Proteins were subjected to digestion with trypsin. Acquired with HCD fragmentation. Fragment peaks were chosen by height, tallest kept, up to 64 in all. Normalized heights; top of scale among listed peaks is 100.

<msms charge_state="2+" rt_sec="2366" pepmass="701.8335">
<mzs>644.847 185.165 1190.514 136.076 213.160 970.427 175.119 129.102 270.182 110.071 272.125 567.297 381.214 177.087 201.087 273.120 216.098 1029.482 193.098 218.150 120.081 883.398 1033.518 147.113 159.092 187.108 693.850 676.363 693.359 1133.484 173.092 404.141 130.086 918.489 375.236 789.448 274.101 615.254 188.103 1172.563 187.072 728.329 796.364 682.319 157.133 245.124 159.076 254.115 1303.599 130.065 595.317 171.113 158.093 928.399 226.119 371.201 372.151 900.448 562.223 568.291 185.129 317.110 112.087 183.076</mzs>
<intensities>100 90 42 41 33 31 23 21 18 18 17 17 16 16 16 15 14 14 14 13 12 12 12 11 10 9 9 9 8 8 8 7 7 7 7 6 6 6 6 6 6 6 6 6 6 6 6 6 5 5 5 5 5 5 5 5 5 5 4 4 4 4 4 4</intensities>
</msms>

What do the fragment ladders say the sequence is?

The neutral mass is 1401.652 Da for the 2+ precursor at m/z 701.8335.

y series (read from the C-terminus; start 19.018, water plus a proton):
y1 147.113: +128.095 = K
y2 218.150: +71.037 = A
y3 381.214: +163.064 = Y
y4 567.297: +186.083 = W
y5 682.319: +115.022 = D
y6 796.364: +114.045 = N
y7 883.398: +87.034 = S
y8 970.427: +87.029 = S
y9 1133.484: +163.057 = Y
y10 1190.514: +57.030 = G
y11 1303.599: +113.085 = L/I
MH+ - last y ion: 99.06 = V

b series (read from the N-terminus; start 1.007, a proton):
b2 213.160: +212.153 = a gap that may be L/I + V (this step gives no order)
b3 270.182: +57.022 = G

The peptide comes out as VLGYSSNDWYAK, calculated mass 1401.656 Da. Telling L from I takes more than these masses.

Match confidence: 99%
Fragment matches: y1-H2O 129.10, y1-NH3 130.09, immonium Y 136.08, y1 147.11, immonium W 159.09, int. LG 171.11, a2 185.17, b2 213.16, y2 218.15, b3 270.18, int. SND 317.11, y3 381.21, int. SSND 404.14, y4 567.30, y5 682.32, y6 796.36, y7 883.40, y8 970.43, y9 1133.48, y10 1190.51, y11 1303.60
Further peaks fit a co-eluting peptide: DVRDEITAEISR (2+, m/z 702.36): y1 175.12, y3 375.24, y6 676.36, y7 789.45, b8 900.45, y8 918.49, b9 1029.48, y9 1033.52